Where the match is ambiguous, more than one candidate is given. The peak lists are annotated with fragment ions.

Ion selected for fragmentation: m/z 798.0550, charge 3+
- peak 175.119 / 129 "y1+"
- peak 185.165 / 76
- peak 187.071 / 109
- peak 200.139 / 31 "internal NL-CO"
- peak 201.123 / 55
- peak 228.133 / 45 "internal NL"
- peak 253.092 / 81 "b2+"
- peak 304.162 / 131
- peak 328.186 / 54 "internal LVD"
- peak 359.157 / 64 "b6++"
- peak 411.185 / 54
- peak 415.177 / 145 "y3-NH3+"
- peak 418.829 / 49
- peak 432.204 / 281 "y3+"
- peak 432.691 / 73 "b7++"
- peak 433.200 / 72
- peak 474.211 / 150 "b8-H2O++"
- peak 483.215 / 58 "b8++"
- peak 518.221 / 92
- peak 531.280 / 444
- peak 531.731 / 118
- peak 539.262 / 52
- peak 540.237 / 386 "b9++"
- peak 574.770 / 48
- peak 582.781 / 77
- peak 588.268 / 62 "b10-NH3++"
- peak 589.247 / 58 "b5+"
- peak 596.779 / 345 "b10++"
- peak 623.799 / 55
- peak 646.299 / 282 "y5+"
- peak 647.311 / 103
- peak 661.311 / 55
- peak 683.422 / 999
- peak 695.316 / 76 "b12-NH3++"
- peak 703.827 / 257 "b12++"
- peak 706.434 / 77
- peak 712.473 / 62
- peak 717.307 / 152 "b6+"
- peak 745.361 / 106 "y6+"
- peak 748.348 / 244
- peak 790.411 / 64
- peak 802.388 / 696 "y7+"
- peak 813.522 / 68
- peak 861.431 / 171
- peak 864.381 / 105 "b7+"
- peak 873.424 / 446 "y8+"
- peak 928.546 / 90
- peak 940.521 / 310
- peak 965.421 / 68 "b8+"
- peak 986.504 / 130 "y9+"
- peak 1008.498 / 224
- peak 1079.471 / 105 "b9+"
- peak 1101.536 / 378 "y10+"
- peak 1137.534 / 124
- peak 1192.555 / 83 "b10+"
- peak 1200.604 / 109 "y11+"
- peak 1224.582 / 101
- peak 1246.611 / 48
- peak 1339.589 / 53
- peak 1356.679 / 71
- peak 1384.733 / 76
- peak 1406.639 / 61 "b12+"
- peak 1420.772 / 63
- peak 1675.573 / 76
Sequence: DHHQAQFTNLVDIAGVDVPC(cam)R (very high, 99%)
Modified residues: carbamidomethylation on C20
Precursor mass error: +1.8 ppm
Intensity explained: 53%
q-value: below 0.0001
Protein: NADH dehydrogenase [ubiquinone] iron-sulfur protein 3, mitochondrial (ND-30, Q9VZU4)
Taxon: Drosophila melanogaster
Precursor neutral mass: 2391.143 Da
Order taken from the database: D1-H2, H3-A5, D17-V18, P19-C20

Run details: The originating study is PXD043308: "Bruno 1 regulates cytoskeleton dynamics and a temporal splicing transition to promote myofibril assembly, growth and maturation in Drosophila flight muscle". The sample was taken from Drosophila melanogaster. The sample: material: flight muscle. Digestion protease: trypsin. Spectra were acquired by HCD fragmentation; the instrument was Q Exactive HF.